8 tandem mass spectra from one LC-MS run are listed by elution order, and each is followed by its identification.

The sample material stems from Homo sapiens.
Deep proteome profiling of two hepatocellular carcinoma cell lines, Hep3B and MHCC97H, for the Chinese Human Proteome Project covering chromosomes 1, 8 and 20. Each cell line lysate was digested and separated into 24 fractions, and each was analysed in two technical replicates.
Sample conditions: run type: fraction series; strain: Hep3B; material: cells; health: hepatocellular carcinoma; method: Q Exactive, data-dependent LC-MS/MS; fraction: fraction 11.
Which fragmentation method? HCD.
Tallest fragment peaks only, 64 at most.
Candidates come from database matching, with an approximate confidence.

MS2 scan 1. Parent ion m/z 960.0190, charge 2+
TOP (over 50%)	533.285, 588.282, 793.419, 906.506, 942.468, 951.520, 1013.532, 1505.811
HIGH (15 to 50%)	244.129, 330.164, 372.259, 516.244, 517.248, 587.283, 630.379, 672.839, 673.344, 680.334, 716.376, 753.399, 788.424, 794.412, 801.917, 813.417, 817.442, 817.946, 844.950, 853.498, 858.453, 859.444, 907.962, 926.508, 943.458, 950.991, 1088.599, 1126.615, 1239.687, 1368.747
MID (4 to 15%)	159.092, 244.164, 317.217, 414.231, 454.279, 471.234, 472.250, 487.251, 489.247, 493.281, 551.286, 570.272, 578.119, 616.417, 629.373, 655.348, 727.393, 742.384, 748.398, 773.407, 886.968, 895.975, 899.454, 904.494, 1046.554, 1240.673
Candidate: VADKHELLSLASSNHLGK, very strong, 99%
Observed mass: 1918.023 Da
Fragment matches: 317.22 (y3+), 454.28 (y4+), 655.35 (y6+), 742.38 (y7+), 813.42 (y8+), 926.51 (y9+), 1013.53 (y10+), 1126.62 (y11+), 1239.69 (y12+), 1368.75 (y13+), 1505.81 (y14+), 753.40 (y14++), 817.44 (y15++), 414.23 (b4+), 551.29 (b5+), 680.33 (b6+), 793.42 (b7+), 906.51 (b8+), 801.92 (b15++), 858.45 (b16++), 886.97 (b17++), 533.29 (b5-H2O+), 1088.60 (b10-H2O+), 951.52 (parent-NH3++), 244.13 (int. DK), 817.95 (y15++ iso1)

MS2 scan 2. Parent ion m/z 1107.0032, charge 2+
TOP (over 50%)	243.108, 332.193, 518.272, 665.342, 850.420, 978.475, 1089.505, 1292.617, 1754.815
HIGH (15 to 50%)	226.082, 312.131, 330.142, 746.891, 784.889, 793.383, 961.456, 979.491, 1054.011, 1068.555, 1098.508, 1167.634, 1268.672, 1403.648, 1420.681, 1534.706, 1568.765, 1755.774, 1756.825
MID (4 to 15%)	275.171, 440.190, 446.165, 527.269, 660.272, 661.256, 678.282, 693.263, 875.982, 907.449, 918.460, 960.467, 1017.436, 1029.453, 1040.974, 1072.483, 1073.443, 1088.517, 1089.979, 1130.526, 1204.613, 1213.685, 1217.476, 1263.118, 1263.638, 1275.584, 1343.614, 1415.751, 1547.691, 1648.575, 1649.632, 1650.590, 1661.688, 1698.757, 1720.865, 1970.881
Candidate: NQSQGYNQWQQGQFWGQK as its M+1 isotope, strong, 90%
Observed mass: 2211.992 Da (M+1 peak)
Fragment matches: 275.17 (y2+), 332.19 (y3+), 518.27 (y4+), 665.34 (y5+), 850.42 (y7+), 978.48 (y8+), 1292.62 (y10+), 1420.68 (y11+), 1534.71 (y12+), 1754.82 (y14+), 243.11 (b2+), 330.14 (b3+), 678.28 (b6+), 961.46 (y8-NH3+), 1089.51 (y9-NH3+), 1275.58 (y10-NH3+), 1403.65 (y11-NH3+), 1040.97 (y17-NH3++), 226.08 (b2-NH3+), 312.13 (b3-H2O+), 440.19 (b4-H2O+), 660.27 (b6-H2O+), 661.26 (b6-NH3+)

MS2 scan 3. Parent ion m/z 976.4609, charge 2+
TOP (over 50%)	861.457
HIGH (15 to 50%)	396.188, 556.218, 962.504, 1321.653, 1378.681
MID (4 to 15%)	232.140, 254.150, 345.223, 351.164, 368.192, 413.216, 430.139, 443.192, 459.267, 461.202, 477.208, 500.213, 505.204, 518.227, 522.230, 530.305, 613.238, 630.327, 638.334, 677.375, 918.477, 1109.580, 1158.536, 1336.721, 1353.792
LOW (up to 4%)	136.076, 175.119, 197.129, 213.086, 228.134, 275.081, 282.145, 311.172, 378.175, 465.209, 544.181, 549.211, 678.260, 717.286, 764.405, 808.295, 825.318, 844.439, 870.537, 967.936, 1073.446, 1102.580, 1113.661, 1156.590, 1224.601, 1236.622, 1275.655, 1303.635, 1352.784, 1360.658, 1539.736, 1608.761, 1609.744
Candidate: QGINC(+57.02)GPDFTPSFANLGR as its M+1 isotope, strong, 90%
Observed mass: 1950.907 Da (M+1 peak)
Fragment matches: 175.12 (y1+), 232.14 (y2+), 345.22 (y3+), 459.27 (y4+), 530.31 (y5+), 677.38 (y6+), 764.41 (y7+), 861.46 (y8+), 962.50 (y9+), 1109.58 (y10+), 1224.60 (y11+), 1321.65 (y12+), 1378.68 (y13+), 413.22 (b4+), 844.44 (y8-NH3+), 1303.64 (y12-H2O+), 1360.66 (y13-H2O+), 282.15 (b3-NH3+), 396.19 (b4-NH3+), 556.22 (b5-NH3+), 613.24 (b6-NH3+), 825.32 (b8-NH3+), 1073.45 (b10-NH3+), 213.09 (int. PD), 228.13 (int. IN), 275.08 (int. NC(+57.02)), 430.14 (int. C(+57.02)GPD), 461.20 (int. PDFT), 630.33 (int. PSFANL)

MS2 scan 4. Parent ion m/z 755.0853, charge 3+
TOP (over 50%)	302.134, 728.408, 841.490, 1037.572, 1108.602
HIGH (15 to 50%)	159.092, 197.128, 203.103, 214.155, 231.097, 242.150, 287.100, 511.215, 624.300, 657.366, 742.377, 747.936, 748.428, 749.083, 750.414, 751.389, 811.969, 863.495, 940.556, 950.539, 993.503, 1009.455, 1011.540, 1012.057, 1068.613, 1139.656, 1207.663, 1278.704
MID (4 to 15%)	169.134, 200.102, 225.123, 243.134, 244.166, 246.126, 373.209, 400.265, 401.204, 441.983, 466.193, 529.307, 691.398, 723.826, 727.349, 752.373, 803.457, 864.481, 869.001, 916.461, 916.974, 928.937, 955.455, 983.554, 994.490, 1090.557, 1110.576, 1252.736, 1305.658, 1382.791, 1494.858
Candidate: QLN(+0.98)GNLQLELAQVLAQERPK, strong, 90%; QLNGN(+0.98)LQLELAQVLAQERPK, very weak, 10%
Observed mass: 2262.234 Da
Fragment matches, taking the likeliest candidate: 244.17 (y2+), 400.27 (y3+), 529.31 (y4+), 657.37 (y5+), 728.41 (y6+), 841.49 (y7+), 940.56 (y8+), 1068.61 (y9+), 1139.66 (y10+), 1252.74 (y11+), 691.40 (y12++), 1494.86 (y13+), 747.94 (y13++), 811.97 (y14++), 1011.54 (y18++), 242.15 (b2+), 803.46 (y14-NH3++), 225.12 (b2-NH3+), 511.22 (b5-NH3+), 624.30 (b6-NH3+), 993.50 (b9-H2O+), 994.49 (b9-NH3+), 214.16 (a2+), 749.08 (parent-H2O+++), 287.10 (int. N(+0.98)GN)

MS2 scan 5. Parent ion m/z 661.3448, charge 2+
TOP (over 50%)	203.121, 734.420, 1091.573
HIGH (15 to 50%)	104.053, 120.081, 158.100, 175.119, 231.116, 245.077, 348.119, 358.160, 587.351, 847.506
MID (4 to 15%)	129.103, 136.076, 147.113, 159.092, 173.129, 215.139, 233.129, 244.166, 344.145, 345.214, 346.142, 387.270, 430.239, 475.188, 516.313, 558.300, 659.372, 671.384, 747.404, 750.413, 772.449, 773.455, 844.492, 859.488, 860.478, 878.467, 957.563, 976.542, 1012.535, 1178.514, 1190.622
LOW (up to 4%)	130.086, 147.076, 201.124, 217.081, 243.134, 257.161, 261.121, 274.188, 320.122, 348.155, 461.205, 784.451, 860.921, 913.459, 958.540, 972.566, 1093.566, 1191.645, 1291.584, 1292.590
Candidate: MVDELFAEIVR, very strong, 99%
Observed mass: 1320.675 Da
Fragment matches: 175.12 (y1+), 274.19 (y2+), 387.27 (y3+), 516.31 (y4+), 587.35 (y5+), 734.42 (y6+), 847.51 (y7+), 976.54 (y8+), 1091.57 (y9+), 231.12 (b2+), 346.14 (b3+), 475.19 (b4+), 257.16 (y2-NH3+), 958.54 (y8-H2O+), 203.12 (a2+), 215.14 (int. EL-CO), 217.08 (int. DE-CO), 243.13 (int. EL), 245.08 (int. DE), 344.15 (int. VDE), 348.16 (int. FAE), 358.16 (int. DEL), 104.05 (immonium M), 120.08 (immonium F)

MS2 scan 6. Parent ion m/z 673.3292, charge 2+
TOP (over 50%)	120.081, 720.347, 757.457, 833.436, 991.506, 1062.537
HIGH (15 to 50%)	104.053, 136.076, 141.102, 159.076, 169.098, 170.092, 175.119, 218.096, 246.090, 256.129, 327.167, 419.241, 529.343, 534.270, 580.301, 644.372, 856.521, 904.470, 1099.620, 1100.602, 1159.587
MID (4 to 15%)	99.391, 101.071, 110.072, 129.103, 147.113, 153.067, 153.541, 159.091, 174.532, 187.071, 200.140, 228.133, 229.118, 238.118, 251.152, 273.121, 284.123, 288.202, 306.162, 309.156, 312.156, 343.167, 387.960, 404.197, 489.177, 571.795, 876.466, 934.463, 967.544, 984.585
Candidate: DAPASALWDIMR, very strong, 99%
Observed mass: 1344.644 Da
Fragment matches: 175.12 (y1+), 306.16 (y2+), 419.24 (y3+), 534.27 (y4+), 720.35 (y5+), 833.44 (y6+), 904.47 (y7+), 991.51 (y8+), 1062.54 (y9+), 1159.59 (y10+), 580.30 (y10++), 187.07 (b2+), 284.12 (b3+), 571.80 (y10-NH3++), 159.08 (a2+), 256.13 (a3+), 141.10 (int. AP-CO), 169.10 (int. AP), 229.12 (int. DI), 327.17 (int. APAS), 104.05 (immonium M), 159.09 (immonium W)

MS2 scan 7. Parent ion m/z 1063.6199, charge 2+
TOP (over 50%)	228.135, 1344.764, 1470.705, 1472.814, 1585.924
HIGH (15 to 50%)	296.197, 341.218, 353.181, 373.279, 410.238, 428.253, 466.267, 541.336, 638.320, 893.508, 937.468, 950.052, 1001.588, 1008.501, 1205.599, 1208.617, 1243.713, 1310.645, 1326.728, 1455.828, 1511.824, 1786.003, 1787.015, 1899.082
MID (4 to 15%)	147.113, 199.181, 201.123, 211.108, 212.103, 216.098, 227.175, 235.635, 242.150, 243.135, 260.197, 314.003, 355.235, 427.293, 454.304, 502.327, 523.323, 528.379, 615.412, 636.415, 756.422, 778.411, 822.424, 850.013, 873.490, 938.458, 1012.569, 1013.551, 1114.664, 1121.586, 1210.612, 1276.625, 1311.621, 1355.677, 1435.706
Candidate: VQLSLLQTELKEEIELLK, very strong, 99%
Observed mass: 2125.225 Da
Fragment matches: 147.11 (y1+), 260.20 (y2+), 373.28 (y3+), 502.33 (y4+), 615.41 (y5+), 873.49 (y7+), 1001.59 (y8+), 1114.66 (y9+), 1243.71 (y10+), 1344.76 (y11+), 1472.81 (y12+), 1585.92 (y13+), 850.01 (y14++), 1786.00 (y15+), 893.51 (y15++), 1899.08 (y16+), 950.05 (y16++), 228.14 (b2+), 341.22 (b3+), 428.25 (b4+), 541.34 (b5+), 1012.57 (b9+), 1511.82 (b13+), 756.42 (b13++), 1326.73 (y11-H2O+), 211.11 (b2-NH3+), 410.24 (b4-H2O+), 523.32 (b5-H2O+), 636.42 (b6-H2O+), 199.18 (int. LL-CO), 201.12 (int. LS), 227.18 (int. LL), 242.15 (int. QL), 243.14 (int. EL), 355.24 (int. LLQ), 427.29 (int. LSLL), 1787.02 (y15+ iso1)

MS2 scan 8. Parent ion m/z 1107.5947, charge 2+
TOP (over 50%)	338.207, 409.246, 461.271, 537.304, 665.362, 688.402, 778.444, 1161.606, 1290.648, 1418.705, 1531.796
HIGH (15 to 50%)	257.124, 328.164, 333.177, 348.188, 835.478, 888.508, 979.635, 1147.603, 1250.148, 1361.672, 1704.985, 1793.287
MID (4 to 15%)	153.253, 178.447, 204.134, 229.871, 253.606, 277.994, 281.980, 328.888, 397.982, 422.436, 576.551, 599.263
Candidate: QLLAQQLGAESADSIGAVLNSK as its M+1 isotope, strong, 90%
Observed mass: 2213.175 Da (M+1 peak)
Fragment matches: 348.19 (y3+), 461.27 (y4+), 688.40 (y7+), 888.51 (y9+), 1161.61 (y12+), 1290.65 (y13+), 1361.67 (y14+), 1418.71 (y15+), 1531.80 (y16+), 338.21 (b3-NH3+), 409.25 (b4-NH3+), 537.30 (b5-NH3+), 665.36 (b6-NH3+), 778.44 (b7-NH3+), 835.48 (b8-NH3+), 257.12 (int. QQ)